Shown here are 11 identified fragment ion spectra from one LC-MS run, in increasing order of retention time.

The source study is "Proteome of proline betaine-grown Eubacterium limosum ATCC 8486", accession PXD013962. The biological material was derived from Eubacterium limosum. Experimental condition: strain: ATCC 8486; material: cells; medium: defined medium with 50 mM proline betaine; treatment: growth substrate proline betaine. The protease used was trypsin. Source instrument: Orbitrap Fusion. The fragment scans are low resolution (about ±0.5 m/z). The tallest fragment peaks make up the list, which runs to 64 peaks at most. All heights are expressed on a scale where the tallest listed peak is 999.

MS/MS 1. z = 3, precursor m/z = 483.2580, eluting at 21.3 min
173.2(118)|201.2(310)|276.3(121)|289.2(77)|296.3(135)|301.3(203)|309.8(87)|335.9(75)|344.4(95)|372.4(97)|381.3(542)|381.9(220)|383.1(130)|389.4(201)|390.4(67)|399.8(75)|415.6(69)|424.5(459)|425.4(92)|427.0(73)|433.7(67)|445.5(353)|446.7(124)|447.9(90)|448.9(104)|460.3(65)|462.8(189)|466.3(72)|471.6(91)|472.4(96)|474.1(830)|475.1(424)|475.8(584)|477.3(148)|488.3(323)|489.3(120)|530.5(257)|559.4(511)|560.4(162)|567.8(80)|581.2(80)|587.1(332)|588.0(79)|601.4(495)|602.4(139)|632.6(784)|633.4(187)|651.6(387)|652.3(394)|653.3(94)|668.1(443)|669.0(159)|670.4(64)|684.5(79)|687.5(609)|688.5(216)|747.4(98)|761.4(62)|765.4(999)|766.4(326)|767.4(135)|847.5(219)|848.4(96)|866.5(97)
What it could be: {"RTTEIC[Carbamidomethyl]QGLIEK": 0.99}
Formula: C60H106N18O21S | Intensity explained: 49% | Bond coverage: 8 of 11 | Stretches of unproven order: R1-E4
Ion assignments:
276.3 → y2
389.4 → y3
559.4 → y5
687.5 → y6
344.4 → y6++
847.5 → y7
424.5 → y7++
488.3 → b4
601.4 → b5
301.3 → b5++
761.4 → b6
381.3 → b6++
445.5 → b7++
474.1 → b8++
530.5 → b9++
587.1 → b10++
651.6 → b11++
670.4 → y6-NH3
460.3 → a4
477.3 → precursor-H2O+++
390.4 → y3 13C
489.3 → b4 13C
560.4 → y5 13C
602.4 → b5 13C
688.5 → y6 13C
848.4 → y7 13C

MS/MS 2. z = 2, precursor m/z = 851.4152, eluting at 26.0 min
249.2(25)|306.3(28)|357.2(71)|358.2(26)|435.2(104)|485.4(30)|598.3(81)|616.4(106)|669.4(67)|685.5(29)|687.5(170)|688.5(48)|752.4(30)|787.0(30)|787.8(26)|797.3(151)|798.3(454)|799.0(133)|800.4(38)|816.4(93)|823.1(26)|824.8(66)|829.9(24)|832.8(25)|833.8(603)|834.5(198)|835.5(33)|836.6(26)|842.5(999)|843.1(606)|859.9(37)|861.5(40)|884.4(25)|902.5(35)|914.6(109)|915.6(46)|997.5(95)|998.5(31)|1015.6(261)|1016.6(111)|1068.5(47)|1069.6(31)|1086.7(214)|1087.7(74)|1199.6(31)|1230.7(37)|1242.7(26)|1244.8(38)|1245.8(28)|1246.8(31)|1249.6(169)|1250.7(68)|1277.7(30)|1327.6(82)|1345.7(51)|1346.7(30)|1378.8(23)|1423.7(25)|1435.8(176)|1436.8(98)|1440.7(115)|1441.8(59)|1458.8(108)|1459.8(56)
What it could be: {"EHGEYATNIAMQLPK": 0.99}
Formula: C74H116N20O24S | Intensity explained: 54% | Bond coverage: 11 of 14 | Protein match: Arginine--tRNA ligase (argS, A0ABT5USR9) | Stretches of unproven order: I9-M11, P14-K15
Ion assignments:
357.2 → y3
485.4 → y4
914.6 → y8
1015.6 → y9
1086.7 → y10
1249.6 → y11
1378.8 → y12
1435.8 → y13
787.0 → y14++
902.5 → b8
1345.7 → b12
1458.8 → b13
249.2 → b2-H2O
306.3 → b3-H2O
435.2 → b4-H2O
598.3 → b5-H2O
884.4 → b8-H2O
997.5 → b9-H2O
1068.5 → b10-H2O
1199.6 → b11-H2O
1327.6 → b12-H2O
1440.7 → b13-H2O
616.4 → y5 or b5
687.5 → y6 or b6
842.5 → precursor-H2O++
915.6 → y8 13C
1016.6 → y9 13C
1087.7 → y10 13C
1250.7 → y11 13C
1346.7 → b12 13C
1436.8 → y13 13C
1459.8 → b13 13C

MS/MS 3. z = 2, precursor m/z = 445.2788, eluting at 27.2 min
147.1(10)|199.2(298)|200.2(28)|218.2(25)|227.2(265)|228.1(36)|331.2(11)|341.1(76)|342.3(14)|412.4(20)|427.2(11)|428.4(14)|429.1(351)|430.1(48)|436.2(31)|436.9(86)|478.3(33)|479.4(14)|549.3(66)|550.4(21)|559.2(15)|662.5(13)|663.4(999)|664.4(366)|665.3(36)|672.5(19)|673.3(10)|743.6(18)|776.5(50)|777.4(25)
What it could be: {"LLNAFIAK": 0.99}
Formula: C43H72N10O10 | Intensity explained: 76% | Bond coverage: 7 of 7 | Stretches of unproven order: none
Ion assignments:
147.1 → y1
218.2 → y2
331.2 → y3
478.3 → y4
549.3 → y5
663.4 → y6
776.5 → y7
227.2 → b2
341.1 → b3
672.5 → b6
199.2 → a2
479.4 → y4 13C
550.4 → y5 13C
664.4 → y6 13C
673.3 → b6 13C
777.4 → y7 13C

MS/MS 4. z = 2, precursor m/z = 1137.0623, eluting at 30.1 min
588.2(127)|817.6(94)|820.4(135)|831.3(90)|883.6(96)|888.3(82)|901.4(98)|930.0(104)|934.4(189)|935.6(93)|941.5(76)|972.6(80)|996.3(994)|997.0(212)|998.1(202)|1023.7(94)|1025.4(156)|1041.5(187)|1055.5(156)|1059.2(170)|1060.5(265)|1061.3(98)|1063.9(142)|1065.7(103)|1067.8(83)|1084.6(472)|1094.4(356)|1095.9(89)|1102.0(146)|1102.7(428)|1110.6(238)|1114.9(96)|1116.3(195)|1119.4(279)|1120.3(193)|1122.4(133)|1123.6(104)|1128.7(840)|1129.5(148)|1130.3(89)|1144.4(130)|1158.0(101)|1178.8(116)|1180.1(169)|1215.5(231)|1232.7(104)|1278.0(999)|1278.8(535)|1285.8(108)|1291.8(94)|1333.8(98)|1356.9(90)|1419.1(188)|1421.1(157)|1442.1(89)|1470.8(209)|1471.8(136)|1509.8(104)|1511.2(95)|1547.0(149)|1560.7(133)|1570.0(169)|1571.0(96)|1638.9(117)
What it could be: {"QYDVVVVDNLSTGHQWAVDK": 0.90}
Formula: C101H153N27O33 | Intensity explained: 22% | Bond coverage: 7 of 19 | Protein match: UDP-glucose 4-epimerase (B2M23_07310, A0AAC9QT07) | Stretches of unproven order: Q1-D3, D8-L10, H14-K20
Ion assignments:
883.6 → y7
1041.5 → y9
1128.7 → y10
1470.8 → y13
1570.0 → y14
934.4 → y17++
1232.7 → b11
1333.8 → b12
1023.7 → y9-H2O
901.4 → b8-NH3
1509.8 → b14-H2O
1638.9 → b15-NH3
1129.5 → y10 13C
1471.8 → y13 13C
1571.0 → y14 13C

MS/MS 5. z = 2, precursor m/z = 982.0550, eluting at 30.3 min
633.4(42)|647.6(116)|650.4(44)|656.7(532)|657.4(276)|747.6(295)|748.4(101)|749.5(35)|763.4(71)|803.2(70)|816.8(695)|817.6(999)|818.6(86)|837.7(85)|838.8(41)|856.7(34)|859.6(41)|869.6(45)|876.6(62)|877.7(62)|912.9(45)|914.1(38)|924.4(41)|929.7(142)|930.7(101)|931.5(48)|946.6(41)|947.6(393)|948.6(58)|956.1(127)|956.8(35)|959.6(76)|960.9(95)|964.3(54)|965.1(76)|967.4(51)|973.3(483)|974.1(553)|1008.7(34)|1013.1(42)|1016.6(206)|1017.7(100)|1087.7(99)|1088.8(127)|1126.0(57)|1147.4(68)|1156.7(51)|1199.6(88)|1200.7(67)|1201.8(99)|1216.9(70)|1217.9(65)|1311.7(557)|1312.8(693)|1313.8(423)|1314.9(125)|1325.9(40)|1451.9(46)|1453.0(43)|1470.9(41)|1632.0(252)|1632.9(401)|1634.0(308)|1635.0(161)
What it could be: {"QVTLAHIIAGPDPIVYQK": 0.90}
Formula: C91H147N23O25 | Intensity explained: 31% | Bond coverage: 5 of 17 | Protein match: BMC domain-containing protein (B2M23_09580, A0A0U3E633) | Stretches of unproven order: Q1-T3, L4-I8, P11-D12, P13-K18
Ion assignments:
747.6 → y6
959.6 → y8
1016.6 → y9
1087.7 → y10
1635.0 → y15
876.6 → b8
947.6 → b9
1216.9 → b12
929.7 → b9-H2O
1199.6 → b12-NH3
657.4 → y12++ or b13++
1313.8 → y12 or b13
973.3 → precursor-H2O++
748.4 → y6 13C
930.7 → b9-H2O 13C
948.6 → b9 13C
1017.7 → y9 13C
1217.9 → b12 13C

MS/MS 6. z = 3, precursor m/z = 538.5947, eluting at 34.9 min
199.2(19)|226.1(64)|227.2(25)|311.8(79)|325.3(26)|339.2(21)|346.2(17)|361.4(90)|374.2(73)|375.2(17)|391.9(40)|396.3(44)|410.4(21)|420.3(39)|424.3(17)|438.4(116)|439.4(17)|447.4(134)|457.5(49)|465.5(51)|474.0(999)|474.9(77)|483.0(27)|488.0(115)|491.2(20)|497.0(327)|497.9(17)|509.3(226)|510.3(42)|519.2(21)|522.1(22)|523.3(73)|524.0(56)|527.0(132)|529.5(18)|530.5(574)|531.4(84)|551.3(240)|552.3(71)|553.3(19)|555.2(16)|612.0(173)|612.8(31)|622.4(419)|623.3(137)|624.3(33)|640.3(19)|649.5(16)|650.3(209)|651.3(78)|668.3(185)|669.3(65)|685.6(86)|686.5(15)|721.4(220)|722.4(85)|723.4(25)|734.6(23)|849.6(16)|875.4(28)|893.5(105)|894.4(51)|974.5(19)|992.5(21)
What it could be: {"EDFYLPQVAMC[Carbamidomethyl]LK": 0.99}
Formula: C73H112N16O21S2 | Intensity explained: 77% | Bond coverage: 9 of 12 | Protein match: Proline betaine:corrinoid methyltransferase (mtpB, P0DX09) | Stretches of unproven order: E1-D2, C11-K13
Ion assignments:
420.3 → y3
551.3 → y4
622.4 → y5
311.8 → y5++
721.4 → y6
361.4 → y6++
849.6 → y7
474.0 → y8++
530.5 → y9++
612.0 → y10++
685.6 → y11++
555.2 → b4
668.3 → b5
893.5 → b7
447.4 → b7++
992.5 → b8
497.0 → b8++
650.3 → b5-H2O
875.4 → b7-H2O
438.4 → b7-H2O++
488.0 → b8-H2O++
523.3 → b9-H2O++
552.3 → y4 13C
623.3 → y5 13C
651.3 → b5-H2O 13C
669.3 → b5 13C
722.4 → y6 13C
894.4 → b7 13C

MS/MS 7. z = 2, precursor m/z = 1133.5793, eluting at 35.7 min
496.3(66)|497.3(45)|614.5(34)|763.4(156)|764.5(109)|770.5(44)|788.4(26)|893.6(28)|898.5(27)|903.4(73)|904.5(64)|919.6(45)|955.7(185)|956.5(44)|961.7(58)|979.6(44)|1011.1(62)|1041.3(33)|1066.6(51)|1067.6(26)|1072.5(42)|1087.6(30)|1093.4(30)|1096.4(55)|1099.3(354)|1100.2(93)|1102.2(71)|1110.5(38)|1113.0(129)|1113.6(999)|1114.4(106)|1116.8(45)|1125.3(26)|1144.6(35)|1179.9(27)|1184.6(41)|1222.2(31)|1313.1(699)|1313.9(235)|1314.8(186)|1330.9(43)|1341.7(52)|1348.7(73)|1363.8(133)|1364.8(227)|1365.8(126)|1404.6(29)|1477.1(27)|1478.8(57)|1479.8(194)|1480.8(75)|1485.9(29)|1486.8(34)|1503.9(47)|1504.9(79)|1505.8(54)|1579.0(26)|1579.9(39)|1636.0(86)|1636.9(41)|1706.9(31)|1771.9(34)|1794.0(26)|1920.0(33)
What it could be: {"FVVGASAGVDPSIM[Oxidation]GVGPIFSSR": 0.90}
Formula: C101H160N26O31S | Intensity explained: 14% | Bond coverage: 8 of 22 | Protein match: Acetyl-CoA acetyltransferase (B2M23_01195, A0AAC9QRC8) | Stretches of unproven order: F1-V9, P11-S12, G17-I19, F20-R23
Ion assignments:
496.3 → y4
763.4 → y7
919.6 → y9
1066.6 → y10
1363.8 → y13
1478.8 → y14
788.4 → b9
903.4 → b10
1087.6 → b12
1404.6 → b15
1503.9 → b16
614.5 → b7-H2O
770.5 → b9-H2O
1485.9 → b16-H2O
1067.6 → y10 13C

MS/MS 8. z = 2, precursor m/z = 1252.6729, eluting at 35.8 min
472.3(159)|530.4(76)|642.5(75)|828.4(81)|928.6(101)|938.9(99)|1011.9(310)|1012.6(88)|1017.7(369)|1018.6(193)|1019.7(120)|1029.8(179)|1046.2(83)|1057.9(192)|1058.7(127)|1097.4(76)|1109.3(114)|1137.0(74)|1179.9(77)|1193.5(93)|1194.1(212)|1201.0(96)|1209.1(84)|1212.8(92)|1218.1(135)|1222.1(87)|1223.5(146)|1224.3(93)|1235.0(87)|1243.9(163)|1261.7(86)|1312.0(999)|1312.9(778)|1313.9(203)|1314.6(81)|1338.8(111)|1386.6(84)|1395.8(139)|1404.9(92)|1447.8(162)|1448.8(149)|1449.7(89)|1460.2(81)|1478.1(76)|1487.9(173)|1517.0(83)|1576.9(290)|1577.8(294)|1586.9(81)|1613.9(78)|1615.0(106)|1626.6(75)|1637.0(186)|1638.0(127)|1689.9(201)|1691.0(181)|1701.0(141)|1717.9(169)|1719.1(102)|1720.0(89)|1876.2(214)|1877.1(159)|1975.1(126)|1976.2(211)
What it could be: {"IFETEIAGRPFSVEIGEVAQLAK": 0.90}
Formula: C114H182N28O35 | Intensity explained: 28% | Bond coverage: 8 of 22 | Protein match: Polyribonucleotide nucleotidyltransferase (pnp, A0AAC9QWQ6) | Stretches of unproven order: I1-A7, G8-R9, P10-F11, S12-V13, G16-V18, A19-A22
Ion assignments:
530.4 → y5
928.6 → y9
1487.9 → y14
1701.0 → y16
1017.7 → b9
1261.7 → b11
1447.8 → b13
1576.9 → b14
1689.9 → b15
1975.1 → b18
1179.9 → b22++
1097.4 → b10-NH3
1243.9 → precursor-H2O++
1018.6 → b9 13C
1448.8 → b13 13C
1577.8 → b14 13C
1691.0 → b15 13C

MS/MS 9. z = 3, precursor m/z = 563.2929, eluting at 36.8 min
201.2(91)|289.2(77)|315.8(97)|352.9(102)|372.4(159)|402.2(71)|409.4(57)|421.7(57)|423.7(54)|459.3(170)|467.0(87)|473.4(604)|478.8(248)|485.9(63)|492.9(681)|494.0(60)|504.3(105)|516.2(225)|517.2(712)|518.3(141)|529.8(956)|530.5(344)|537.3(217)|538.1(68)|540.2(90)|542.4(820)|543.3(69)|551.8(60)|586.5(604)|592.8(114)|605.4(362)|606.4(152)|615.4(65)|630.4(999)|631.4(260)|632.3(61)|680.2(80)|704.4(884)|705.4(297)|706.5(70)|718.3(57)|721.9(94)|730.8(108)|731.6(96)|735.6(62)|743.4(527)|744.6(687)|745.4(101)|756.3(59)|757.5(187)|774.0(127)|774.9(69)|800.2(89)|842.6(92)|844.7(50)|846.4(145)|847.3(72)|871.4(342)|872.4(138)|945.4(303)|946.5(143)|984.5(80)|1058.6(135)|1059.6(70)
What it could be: {"SIEEVC[Carbamidomethyl]QVILDNIR": 0.99}
Formula: C71H122N20O25S | Intensity explained: 54% | Bond coverage: 9 of 13 | Protein match: Cytidylate kinase (cmk, A0AAC9W4U7) | Stretches of unproven order: S1-I2, V5-C6, N12-I13
Ion assignments:
402.2 → y3
517.2 → y4
630.4 → y5
315.8 → y5++
743.4 → y6
372.4 → y6++
842.6 → y7
421.7 → y7++
485.9 → y8++
615.4 → y10++
744.6 → y12++
201.2 → b2
459.3 → b4
718.3 → b6
846.4 → b7
423.7 → b7++
945.4 → b8
473.4 → b8++
1058.6 → b9
529.8 → b9++
586.5 → b10++
757.5 → b13++
735.6 → y12-H2O++
540.2 → b5-H2O
518.3 → y4 13C
631.4 → y5 13C
847.3 → b7 13C
946.5 → b8 13C
1059.6 → b9 13C

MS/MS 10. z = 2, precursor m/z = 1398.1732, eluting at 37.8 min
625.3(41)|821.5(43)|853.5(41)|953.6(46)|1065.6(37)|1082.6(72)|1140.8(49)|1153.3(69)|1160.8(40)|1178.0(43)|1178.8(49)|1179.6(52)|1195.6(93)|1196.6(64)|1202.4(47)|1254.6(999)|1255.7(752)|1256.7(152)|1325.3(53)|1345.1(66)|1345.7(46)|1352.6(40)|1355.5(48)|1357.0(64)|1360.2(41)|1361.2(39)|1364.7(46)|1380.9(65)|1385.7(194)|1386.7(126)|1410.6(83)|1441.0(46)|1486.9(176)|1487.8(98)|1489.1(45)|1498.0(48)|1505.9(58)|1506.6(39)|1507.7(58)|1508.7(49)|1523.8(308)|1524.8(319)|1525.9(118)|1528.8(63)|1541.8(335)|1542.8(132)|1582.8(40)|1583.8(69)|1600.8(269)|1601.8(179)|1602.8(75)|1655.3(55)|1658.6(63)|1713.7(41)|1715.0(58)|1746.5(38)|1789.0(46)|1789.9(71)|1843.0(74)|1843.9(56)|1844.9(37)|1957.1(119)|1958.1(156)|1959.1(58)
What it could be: {"ATYNIYINEINTMPGFTNISMYPK": 0.90}
Formula: C127H191N29O38S2 | Intensity explained: 69% | Bond coverage: 6 of 23 | Protein match: D-alanine--D-alanine ligase (ddl, A0A6N2Z8H5) | Stretches of unproven order: A1-I7, N8-I10, P14-I19, S20-K24
Ion assignments:
625.3 → y5
1254.6 → y11
1385.7 → y12
1486.9 → y13
1600.8 → y14
1957.1 → y17
1195.6 → b10
1410.6 → b12
1541.8 → b13
1582.8 → y14-H2O
1583.8 → y14-NH3
821.5 → b7-H2O
1065.6 → b9-NH3
1178.8 → b10-NH3
1523.8 → b13-H2O
1524.8 → b13-NH3
1196.6 → b10 13C
1255.7 → y11 13C
1386.7 → y12 13C
1487.8 → y13 13C
1525.9 → b13-NH3 13C
1542.8 → b13 13C
1601.8 → y14 13C
1958.1 → y17 13C

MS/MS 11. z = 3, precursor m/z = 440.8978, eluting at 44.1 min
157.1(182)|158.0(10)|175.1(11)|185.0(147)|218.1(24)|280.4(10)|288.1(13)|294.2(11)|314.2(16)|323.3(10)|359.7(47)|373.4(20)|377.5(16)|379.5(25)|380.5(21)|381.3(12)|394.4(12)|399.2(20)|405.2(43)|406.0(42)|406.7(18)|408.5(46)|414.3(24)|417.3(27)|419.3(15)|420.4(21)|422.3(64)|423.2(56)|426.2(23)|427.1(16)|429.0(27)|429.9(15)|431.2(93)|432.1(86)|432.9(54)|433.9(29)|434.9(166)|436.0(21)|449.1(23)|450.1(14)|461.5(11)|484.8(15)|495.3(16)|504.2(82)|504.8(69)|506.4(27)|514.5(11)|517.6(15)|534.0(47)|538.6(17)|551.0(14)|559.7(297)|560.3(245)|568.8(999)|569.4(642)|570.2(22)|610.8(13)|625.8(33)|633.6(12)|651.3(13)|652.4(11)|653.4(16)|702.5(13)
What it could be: {"AIEEKDEAFIR": 0.99}
Formula: C58H93N15O20 | Intensity explained: 44% | Bond coverage: 4 of 10 | Protein match: Methylcorrinoid:tetrahydrofolate methyltransferase (mtqA, P0DX08) | Stretches of unproven order: A1-I2, E4-E7, F9-R11
Ion assignments:
218.1 → y3++
506.4 → y4
504.2 → y8++
568.8 → y9++
185.0 → b2
559.7 → y9-H2O++
157.1 → a2 or y1-H2O
431.2 → y7-NH3++ or y7-H2O++